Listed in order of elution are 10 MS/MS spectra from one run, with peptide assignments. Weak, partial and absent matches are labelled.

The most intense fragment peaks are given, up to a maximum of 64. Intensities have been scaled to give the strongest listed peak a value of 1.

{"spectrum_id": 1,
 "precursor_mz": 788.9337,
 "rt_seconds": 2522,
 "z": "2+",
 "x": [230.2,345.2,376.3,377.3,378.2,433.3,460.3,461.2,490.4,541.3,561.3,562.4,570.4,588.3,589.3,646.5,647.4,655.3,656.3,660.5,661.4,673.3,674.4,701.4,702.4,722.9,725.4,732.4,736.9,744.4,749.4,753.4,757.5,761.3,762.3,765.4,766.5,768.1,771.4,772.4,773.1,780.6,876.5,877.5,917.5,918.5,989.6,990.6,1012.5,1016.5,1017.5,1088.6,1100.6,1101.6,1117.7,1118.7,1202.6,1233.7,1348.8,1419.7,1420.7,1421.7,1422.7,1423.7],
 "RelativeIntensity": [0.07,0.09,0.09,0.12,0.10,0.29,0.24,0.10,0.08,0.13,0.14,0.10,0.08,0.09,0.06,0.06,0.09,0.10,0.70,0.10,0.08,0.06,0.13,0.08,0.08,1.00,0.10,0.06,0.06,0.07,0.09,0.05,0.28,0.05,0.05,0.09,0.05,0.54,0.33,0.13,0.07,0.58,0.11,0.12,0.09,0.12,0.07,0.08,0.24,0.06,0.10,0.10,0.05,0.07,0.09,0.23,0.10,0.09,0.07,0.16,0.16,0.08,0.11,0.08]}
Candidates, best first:
#1 [TMT6plex]-DN[Deamidated]QLSEVANK[TMT6plex] - near certain, 98%
Chemical formula: C61[13C]8H115N15[15N]2O24
Intensity explained: 20%
Protein's organism: Homo sapiens
Measured neutral mass: 1575.853 Da
Peak identities: 376.3 is y1, 490.4 is y2, 561.3 is y3, 660.5 is y4, 876.5 is y6, 989.6 is y7, 1117.7 is y8, 345.2 is b1, 460.3 is b2, 588.3 is b3, 701.4 is b4, 917.5 is b6, 1016.5 is b7, 1100.6 is y8-NH3, 570.4 is b3-H2O, 673.3 is a4, 771.4 is b5-NH3 or y5-H2O

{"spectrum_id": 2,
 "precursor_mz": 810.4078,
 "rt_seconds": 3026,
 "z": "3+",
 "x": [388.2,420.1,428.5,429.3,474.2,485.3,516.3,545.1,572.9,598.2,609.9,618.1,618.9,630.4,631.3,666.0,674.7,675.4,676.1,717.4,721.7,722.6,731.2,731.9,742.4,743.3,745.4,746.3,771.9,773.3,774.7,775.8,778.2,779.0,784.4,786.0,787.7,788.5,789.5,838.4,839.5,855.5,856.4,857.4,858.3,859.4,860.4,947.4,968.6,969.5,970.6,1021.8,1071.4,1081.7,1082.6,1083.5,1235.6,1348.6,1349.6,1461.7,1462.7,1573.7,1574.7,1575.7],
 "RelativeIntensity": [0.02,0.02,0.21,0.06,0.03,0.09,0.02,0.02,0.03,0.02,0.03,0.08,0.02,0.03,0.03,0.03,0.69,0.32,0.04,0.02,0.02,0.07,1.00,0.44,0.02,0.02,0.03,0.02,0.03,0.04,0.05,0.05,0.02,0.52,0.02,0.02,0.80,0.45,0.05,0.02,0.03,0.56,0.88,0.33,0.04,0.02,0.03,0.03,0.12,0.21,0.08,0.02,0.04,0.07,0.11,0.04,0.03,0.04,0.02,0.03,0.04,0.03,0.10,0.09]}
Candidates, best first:
#1 [TMT6plex]-N[Deamidated]TNDANSC[Carbamidomethyl]QIIIPQNQVNR - toss-up, 50%
#2 [TMT6plex]-NTN[Deamidated]DANSC[Carbamidomethyl]QIIIPQNQVNR - toss-up, 45%
Measured neutral mass: 2428.202 Da
Peak identities for the first candidate: 388.2 is y3, 516.3 is y4, 630.4 is y5, 855.5 is y7, 428.5 is y7^2+, 968.6 is y8, 1081.7 is y9, 675.4 is b4, 860.4 is b6, 947.4 is b7, 1235.6 is b9, 1348.6 is b10, 674.7 is b10^2+, 1461.7 is b11, 731.2 is b11^2+, 1574.7 is b12, 787.7 is b12^2+, 838.4 is y7-NH3, 429.3 is b2-NH3, 666.0 is b10-H2O^2+, 779.0 is b12-H2O^2+, 1349.6 is b10 13C, 1575.7 is b12 13C

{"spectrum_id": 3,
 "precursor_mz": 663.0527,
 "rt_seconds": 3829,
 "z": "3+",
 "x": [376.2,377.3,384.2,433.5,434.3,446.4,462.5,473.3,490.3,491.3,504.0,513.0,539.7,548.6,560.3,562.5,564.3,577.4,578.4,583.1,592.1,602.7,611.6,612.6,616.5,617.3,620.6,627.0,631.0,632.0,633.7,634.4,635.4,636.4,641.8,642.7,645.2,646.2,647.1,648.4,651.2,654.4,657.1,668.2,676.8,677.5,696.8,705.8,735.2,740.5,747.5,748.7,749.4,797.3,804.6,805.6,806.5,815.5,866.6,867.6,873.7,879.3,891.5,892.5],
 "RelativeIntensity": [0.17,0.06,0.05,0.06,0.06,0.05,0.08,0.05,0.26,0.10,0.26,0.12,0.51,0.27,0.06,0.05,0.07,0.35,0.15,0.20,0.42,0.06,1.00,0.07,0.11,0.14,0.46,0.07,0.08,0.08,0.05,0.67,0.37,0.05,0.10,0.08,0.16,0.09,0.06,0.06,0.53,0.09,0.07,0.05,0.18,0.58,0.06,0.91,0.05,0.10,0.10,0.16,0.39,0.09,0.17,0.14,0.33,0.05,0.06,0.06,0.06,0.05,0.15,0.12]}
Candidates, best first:
#1 [TMT6plex]-SHLSLVGTASGLGSNK[TMT6plex] picked at isotope +1 - near certain, 99%
Chemical formula: C80[13C]8H150N22[15N]2O27
Intensity explained: 47%
Protein's organism: Homo sapiens
Measured neutral mass: 1986.136 Da (M+1 peak)
Peak identities: 376.2 is y1, 490.3 is y2, 577.4 is y3, 634.4 is y4, 747.5 is y5, 804.6 is y6, 891.5 is y7, 654.4 is b4, 866.6 is b6, 513.0 is b8^2+, 548.6 is b9^2+, 592.1 is b10^2+, 620.6 is b11^2+, 676.8 is b12^2+, 705.8 is b13^2+, 617.3 is y4-NH3, 504.0 is b8-H2O^2+, 377.3 is y1 13C, 491.3 is y2 13C, 578.4 is y3 13C, 635.4 is y4 13C

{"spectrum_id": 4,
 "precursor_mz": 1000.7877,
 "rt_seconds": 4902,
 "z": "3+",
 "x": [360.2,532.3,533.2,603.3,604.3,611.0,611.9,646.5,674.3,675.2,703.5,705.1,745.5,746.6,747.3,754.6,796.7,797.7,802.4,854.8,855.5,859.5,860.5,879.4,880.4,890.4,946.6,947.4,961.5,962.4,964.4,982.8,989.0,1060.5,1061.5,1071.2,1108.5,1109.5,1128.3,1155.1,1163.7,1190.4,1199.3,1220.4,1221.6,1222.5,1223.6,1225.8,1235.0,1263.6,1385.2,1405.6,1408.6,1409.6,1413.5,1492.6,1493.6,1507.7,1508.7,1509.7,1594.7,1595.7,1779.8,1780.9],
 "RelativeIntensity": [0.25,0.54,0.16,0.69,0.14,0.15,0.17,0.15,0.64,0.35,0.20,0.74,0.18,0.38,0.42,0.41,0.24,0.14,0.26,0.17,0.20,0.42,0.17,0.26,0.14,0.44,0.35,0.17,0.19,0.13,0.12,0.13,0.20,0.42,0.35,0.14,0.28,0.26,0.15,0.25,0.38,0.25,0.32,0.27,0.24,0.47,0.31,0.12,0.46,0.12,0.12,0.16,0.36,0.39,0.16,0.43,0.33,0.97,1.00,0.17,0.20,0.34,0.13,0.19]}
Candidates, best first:
#1 [TMT6plex]-LYDEETQNWVSGGAC[Carbamidomethyl]GGSGGAAAGDQGR picked at isotope +1 - near certain, 98%
Chemical formula: C120[13C]4H188N37[15N]O47S
Intensity explained: 76%
Protein's organism: Homo sapiens
Measured neutral mass: 2999.341 Da (M+1 peak)
Peak identities: 360.2 is y3, 532.3 is y5, 603.3 is y6, 674.3 is y7, 745.5 is y8, 802.4 is y9, 859.5 is y10, 1060.5 is y13, 1220.4 is y14, 611.0 is y14^2+, 646.5 is y15^2+, 1405.6 is y17, 703.5 is y17^2+, 1492.6 is y18, 746.6 is y18^2+, 796.7 is y19^2+, 879.4 is b5, 1108.5 is b7, 1222.5 is b8, 611.9 is b8^2+, 1408.6 is b9, 1507.7 is b10, 1594.7 is b11, 1779.8 is b14, 890.4 is b14^2+, 1071.2 is b18^2+, 1128.3 is b20^2+, 1163.7 is b21^2+, 1199.3 is b22^2+, 1235.0 is b23^2+, 1413.5 is b27^2+, 961.5 is b15-H2O^2+, 1225.8 is b23-H2O^2+, 946.6 is y21^2+ or y11, 533.2 is y5 13C, 604.3 is y6 13C, 675.2 is y7 13C, 860.5 is y10 13C, 880.4 is b5 13C, 1061.5 is y13 13C, 1221.6 is y14 13C, 1223.6 is b8 13C, 1409.6 is b9 13C, 1493.6 is y18 13C, 1508.7 is b10 13C

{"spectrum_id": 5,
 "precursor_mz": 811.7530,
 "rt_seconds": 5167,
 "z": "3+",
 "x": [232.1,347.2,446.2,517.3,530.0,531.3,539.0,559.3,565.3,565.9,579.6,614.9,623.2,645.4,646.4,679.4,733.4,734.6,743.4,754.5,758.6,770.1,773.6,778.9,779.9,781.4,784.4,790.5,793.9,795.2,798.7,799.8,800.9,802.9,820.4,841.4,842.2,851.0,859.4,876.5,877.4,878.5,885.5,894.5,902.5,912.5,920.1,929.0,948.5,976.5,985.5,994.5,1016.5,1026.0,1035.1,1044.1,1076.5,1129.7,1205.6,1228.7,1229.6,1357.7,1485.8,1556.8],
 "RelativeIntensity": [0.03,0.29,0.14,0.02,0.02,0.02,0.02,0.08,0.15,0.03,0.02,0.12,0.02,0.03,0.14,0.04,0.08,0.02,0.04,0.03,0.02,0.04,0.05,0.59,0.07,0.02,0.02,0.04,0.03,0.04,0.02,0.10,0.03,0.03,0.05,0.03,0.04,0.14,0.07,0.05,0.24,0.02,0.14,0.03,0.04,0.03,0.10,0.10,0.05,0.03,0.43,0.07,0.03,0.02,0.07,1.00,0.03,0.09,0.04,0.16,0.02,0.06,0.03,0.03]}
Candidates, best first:
#1 [TMT6plex]-SSLQQENLVEQAGSSSLVN[Deamidated]GR - near certain, 98%
Chemical formula: C97[13C]4H170N29[15N]O39
Intensity explained: 84%
Protein's organism: Homo sapiens
Measured neutral mass: 2432.237 Da
Peak identities: 232.1 is y2, 347.2 is y3, 446.2 is y4, 559.3 is y5, 646.4 is y6, 733.4 is y7, 820.4 is y8, 877.4 is y9, 948.5 is y10, 1076.5 is y11, 1205.6 is y12, 517.3 is b3, 645.4 is b4, 773.6 is b5, 902.5 is b6, 1016.5 is b7, 1129.7 is b8, 565.3 is b8^2+, 1228.7 is b9, 614.9 is b9^2+, 1357.7 is b10, 679.4 is b10^2+, 1485.8 is b11, 743.4 is b11^2+, 1556.8 is b12, 778.9 is b12^2+, 851.0 is b14^2+, 894.5 is b15^2+, 994.5 is b17^2+, 1044.1 is b18^2+, 859.4 is y9-H2O, 770.1 is b12-H2O^2+, 929.0 is b16-H2O^2+, 985.5 is b17-H2O^2+, 1035.1 is b18-H2O^2+, 885.5 is b15-H2O^2+ or b6-NH3, 878.5 is y9 13C, 1229.6 is b9 13C

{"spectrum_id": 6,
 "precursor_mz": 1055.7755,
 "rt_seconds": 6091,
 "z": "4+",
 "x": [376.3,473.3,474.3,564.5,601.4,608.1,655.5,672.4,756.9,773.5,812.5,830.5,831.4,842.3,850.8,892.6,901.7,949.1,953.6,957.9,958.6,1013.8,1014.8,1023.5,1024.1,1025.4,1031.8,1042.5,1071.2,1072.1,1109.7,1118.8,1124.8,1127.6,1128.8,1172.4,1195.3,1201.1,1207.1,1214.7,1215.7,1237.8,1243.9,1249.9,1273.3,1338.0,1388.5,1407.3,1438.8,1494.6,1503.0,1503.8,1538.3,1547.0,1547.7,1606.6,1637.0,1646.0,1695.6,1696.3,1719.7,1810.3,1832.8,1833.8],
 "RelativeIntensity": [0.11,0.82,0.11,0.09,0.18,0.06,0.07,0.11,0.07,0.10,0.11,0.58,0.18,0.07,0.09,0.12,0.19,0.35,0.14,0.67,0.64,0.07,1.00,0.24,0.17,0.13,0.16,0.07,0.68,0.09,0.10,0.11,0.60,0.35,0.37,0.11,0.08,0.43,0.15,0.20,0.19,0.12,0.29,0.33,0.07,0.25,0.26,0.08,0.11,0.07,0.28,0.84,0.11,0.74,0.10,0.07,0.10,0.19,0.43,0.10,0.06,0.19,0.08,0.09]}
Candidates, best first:
#1 [TMT6plex]-SNQC[Carbamidomethyl]LHLNNDSSTTIIIDSSDETTESPTVGTAQPK[TMT6plex] picked at isotope +1 - near certain, 98%
Chemical formula: C169[13C]8H290N46[15N]2O68S
Intensity explained: 57%
Protein's organism: Homo sapiens
Measured neutral mass: 4219.073 Da (M+1 peak)
Peak identities: 376.3 is y1, 473.3 is y2, 601.4 is y3, 672.4 is y4, 773.5 is y5, 830.5 is y6, 1127.6 is y9, 564.5 is y9^2+, 1214.7 is y10, 608.1 is y10^2+, 756.9 is b11^2+, 850.8 is b13^2+, 901.7 is b14^2+, 957.9 is b15^2+, 1014.8 is b16^2+, 1071.2 is b17^2+, 1128.8 is b18^2+, 1172.4 is b19^2+, 1273.3 is b21^2+, 1338.0 is b22^2+, 1388.5 is b23^2+, 1438.8 is b24^2+, 1547.0 is b26^2+, 1646.0 is b28^2+, 1695.6 is b29^2+, 1810.3 is b32^2+, 655.5 is y4-NH3, 812.5 is y6-H2O, 1109.7 is y9-H2O, 1637.0 is b28-H2O^2+, 474.3 is y2 13C, 831.4 is y6 13C

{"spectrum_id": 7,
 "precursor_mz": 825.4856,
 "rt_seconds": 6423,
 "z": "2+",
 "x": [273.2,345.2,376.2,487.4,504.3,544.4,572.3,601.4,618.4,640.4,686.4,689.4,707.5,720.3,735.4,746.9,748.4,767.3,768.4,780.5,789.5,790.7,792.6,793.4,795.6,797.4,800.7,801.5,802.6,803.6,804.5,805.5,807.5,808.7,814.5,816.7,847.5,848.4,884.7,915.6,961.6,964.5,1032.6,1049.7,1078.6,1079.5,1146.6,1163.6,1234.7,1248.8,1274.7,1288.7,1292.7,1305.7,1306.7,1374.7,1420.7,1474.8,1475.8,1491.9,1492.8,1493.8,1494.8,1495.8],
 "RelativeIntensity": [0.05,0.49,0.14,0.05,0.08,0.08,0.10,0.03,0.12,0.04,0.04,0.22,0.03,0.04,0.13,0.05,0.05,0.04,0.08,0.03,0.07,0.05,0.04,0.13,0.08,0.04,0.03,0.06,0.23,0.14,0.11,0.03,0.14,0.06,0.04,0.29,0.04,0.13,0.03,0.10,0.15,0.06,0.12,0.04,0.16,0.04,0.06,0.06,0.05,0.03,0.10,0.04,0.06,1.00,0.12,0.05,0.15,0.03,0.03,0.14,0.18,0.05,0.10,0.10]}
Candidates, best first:
#1 [TMT6plex]-N[Deamidated]GGIYLLANQK[TMT6plex] - near certain, 99%
Chemical formula: C69[13C]8H126N16[15N]2O21
Intensity explained: 63%
Protein's organism: Homo sapiens
Measured neutral mass: 1648.957 Da
Peak identities: 376.2 is y1, 504.3 is y2, 618.4 is y3, 689.4 is y4, 802.6 is y5, 915.6 is y6, 1078.6 is y7, 1248.8 is y9, 1305.7 is y10, 345.2 is b1, 572.3 is b4, 735.4 is b5, 848.4 is b6, 961.6 is b7, 1032.6 is b8, 1146.6 is b9, 1274.7 is b10, 487.4 is y2-NH3, 601.4 is y3-NH3, 1288.7 is y10-NH3, 544.4 is a4, 707.5 is a5, 816.7 is prec-H2O^2+, 803.6 is y5 13C, 1079.5 is y7 13C, 1306.7 is y10 13C

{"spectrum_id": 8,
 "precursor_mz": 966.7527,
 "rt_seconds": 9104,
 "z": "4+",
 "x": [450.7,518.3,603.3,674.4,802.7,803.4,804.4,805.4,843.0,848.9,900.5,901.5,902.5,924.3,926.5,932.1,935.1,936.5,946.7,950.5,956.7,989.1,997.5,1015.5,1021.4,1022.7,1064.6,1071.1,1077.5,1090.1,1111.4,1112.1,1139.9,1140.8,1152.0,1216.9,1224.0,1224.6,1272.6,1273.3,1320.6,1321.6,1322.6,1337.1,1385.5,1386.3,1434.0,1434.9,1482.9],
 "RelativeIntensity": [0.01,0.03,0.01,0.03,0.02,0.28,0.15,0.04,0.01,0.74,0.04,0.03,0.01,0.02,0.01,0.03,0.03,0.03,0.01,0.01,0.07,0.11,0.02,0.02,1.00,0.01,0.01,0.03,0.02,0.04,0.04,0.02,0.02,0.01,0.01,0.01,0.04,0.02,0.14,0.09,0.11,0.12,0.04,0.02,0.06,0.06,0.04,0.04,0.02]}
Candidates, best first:
#1 [TMT6plex]-NQMAEPPPPEPPAGPSEVEQQLQAEAEHLRK[TMT6plex] picked at isotope +1 - very likely, 85%
Chemical formula: C162[13C]8H270N44[15N]2O54S
Intensity explained: 44%
Protein's organism: Homo sapiens
Measured neutral mass: 3862.982 Da (M+1 peak)
Peak identities: 1139.9 is y18^2+, 1224.0 is y20^2+, 1272.6 is y21^2+, 848.9 is y21^3+, 1385.5 is y23^2+, 1434.0 is y24^2+, 674.4 is b4, 803.4 is b5, 900.5 is b6, 1320.6 is b10, 804.4 is b5 13C

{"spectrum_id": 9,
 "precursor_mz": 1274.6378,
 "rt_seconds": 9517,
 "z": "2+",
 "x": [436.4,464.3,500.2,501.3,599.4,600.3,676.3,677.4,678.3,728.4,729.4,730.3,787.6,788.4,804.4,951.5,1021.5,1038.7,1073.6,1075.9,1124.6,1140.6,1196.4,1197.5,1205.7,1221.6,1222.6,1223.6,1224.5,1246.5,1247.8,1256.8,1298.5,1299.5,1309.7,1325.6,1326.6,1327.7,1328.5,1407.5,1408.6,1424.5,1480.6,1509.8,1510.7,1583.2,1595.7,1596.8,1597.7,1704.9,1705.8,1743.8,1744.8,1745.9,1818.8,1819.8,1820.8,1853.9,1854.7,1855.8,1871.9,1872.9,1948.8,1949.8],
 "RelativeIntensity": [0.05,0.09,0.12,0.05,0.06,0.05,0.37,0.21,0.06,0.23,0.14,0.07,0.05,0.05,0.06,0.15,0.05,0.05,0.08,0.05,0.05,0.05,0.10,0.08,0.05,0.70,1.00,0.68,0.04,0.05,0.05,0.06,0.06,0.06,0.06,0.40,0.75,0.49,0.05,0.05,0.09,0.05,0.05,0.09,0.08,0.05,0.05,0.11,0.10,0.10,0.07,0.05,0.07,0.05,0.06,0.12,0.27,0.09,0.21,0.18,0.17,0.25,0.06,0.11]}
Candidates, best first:
#1 [TMT6plex]-SFPDQFSTGEPPALDEVPEVR picked at isotope +2 - very likely, 95%
Chemical formula: C111[13C]4H173N26[15N]O38
Intensity explained: 33%
Protein's organism: Homo sapiens
Measured neutral mass: 2547.261 Da (M+2 peak)
Peak identities: 500.2 is y4, 599.4 is y5, 728.4 is y6, 1124.6 is y10, 1221.6 is y11, 1595.7 is y15, 464.3 is b2, 676.3 is b4, 804.4 is b5, 951.5 is b6, 1196.4 is b9, 1325.6 is b10, 1818.8 is b15, 1853.9 is y17-NH3, 1021.5 is b7-NH3, 436.4 is a2, 501.3 is y4 13C, 677.4 is b4 13C, 729.4 is y6 13C, 1197.5 is b9 13C

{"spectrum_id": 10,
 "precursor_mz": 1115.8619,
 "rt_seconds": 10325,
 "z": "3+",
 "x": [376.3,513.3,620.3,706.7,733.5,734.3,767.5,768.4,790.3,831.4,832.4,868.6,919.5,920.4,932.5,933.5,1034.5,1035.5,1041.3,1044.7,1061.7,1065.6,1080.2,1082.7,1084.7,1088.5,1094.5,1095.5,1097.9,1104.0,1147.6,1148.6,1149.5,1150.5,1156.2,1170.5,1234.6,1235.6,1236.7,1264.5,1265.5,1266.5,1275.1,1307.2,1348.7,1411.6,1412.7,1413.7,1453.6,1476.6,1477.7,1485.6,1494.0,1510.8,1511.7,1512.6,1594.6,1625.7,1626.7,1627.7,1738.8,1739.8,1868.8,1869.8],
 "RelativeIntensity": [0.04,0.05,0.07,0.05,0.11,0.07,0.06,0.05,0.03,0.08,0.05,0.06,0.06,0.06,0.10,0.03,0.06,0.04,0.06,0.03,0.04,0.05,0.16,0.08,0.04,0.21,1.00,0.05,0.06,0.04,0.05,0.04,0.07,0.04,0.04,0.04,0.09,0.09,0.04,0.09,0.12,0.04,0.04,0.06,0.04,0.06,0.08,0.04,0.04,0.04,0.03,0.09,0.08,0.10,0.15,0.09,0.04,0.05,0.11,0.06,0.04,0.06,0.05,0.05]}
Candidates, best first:
#1 [TMT6plex]-ENFLGEDDDFVDLEELSSQ[Deamidated]TGGGM[Oxidation]HK[TMT6plex] picked at isotope +1 - toss-up, 60%
#2 [TMT6plex]-ENFLGEDDDFVDLEELSSQTGGGM[Oxidation]HK[TMT6plex] picked at isotope +2 - long shot, 30%
Protein's organism: Homo sapiens
Measured neutral mass: 3344.564 Da (M+1 peak)
Peak identities for the first candidate: 376.3 is y1, 513.3 is y2, 831.4 is y6, 932.5 is y7, 1061.7 is y8, 1235.6 is y10, 1348.7 is y11, 1156.2 is y19^2+, 620.3 is b3, 733.5 is b4, 790.3 is b5, 919.5 is b6, 1034.5 is b7, 1149.5 is b8, 1264.5 is b9, 1411.6 is b10, 1510.8 is b11, 1625.7 is b12, 1738.8 is b13, 1485.6 is b25^2+, 832.4 is y6 13C, 933.5 is y7 13C, 1035.5 is b7 13C, 1150.5 is b8 13C, 1236.7 is y10 13C

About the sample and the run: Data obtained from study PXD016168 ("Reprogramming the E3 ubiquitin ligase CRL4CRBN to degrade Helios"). Origin (species): Homo sapiens. Digestion protease: trypsin. Acquired on Orbitrap Fusion Lumos with CID. Expect fragment mass errors of up to 0.5 m/z.